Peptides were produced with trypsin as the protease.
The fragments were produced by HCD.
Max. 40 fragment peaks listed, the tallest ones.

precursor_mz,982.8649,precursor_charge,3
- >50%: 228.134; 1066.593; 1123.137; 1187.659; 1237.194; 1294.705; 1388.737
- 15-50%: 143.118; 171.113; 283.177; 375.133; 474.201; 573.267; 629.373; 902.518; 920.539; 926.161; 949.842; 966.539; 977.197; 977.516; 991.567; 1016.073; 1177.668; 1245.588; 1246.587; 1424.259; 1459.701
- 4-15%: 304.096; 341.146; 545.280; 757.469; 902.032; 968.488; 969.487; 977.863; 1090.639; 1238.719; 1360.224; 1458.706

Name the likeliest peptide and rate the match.
VAGMDVELTVEERNLLSVAYKNVIGAR (0.99)

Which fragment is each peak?
629.373 y6
757.469 y7
920.539 y8
991.567 y9
1090.639 y10
1177.668 y11
966.539 y17^2+
1016.073 y18^2+
1066.593 y19^2+
1123.137 y20^2+
1187.659 y21^2+
1237.194 y22^2+
1294.705 y23^2+
1360.224 y24^2+
1388.737 y25^2+
926.161 y25^3+
1424.259 y26^2+
949.842 y26^3+
171.113 b2
228.134 b3
474.201 b5
573.267 b6
143.118 a2
304.096 internal GMD
375.133 internal AGMD